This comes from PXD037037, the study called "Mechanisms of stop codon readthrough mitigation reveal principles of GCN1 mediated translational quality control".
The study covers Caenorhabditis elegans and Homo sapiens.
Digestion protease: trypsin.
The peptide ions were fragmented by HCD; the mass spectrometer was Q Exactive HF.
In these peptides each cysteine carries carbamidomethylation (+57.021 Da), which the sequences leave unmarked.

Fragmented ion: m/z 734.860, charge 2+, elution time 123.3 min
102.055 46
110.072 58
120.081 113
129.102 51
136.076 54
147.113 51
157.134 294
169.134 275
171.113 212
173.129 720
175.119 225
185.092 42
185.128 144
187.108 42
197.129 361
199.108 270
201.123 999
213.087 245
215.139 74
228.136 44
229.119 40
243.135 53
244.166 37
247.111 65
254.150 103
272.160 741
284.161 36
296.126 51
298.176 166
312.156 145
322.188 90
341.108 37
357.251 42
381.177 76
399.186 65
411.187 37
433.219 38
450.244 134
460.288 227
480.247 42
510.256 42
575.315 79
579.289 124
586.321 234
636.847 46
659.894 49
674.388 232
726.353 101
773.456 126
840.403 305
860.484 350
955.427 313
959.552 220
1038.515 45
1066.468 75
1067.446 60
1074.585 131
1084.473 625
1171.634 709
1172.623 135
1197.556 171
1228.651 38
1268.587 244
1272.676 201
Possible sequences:
#1 SLAIEDNFEQFR: 99%
PTMs: none
Calculated mass: 1467.6994 Da
Share of listed intensity explained: 52%
Bonds covered: 10 of 11
Species: Caenorhabditis elegans
Measured neutral mass: 1467.705 Da
Order not fixed by the main ion series: S1-L2
Ions assigned: 175.119 (y1), 322.188 (y2), 450.244 (y3), 579.289 (y4), 726.353 (y5), 840.403 (y6), 955.427 (y7), 1084.473 (y8), 1197.556 (y9), 1268.587 (y10), 201.123 (b2), 272.160 (b3), 433.219 (y3-NH3), 1066.468 (y8-H2O), 1067.446 (y8-NH3), 254.150 (b3-H2O), 173.129 (a2), 244.166 (a3), 157.134 (internal LA-CO), 185.128 (internal LA), 215.139 (internal IE-CO), 243.135 (internal IE), 102.055 (imm(E)), 120.081 (imm(F))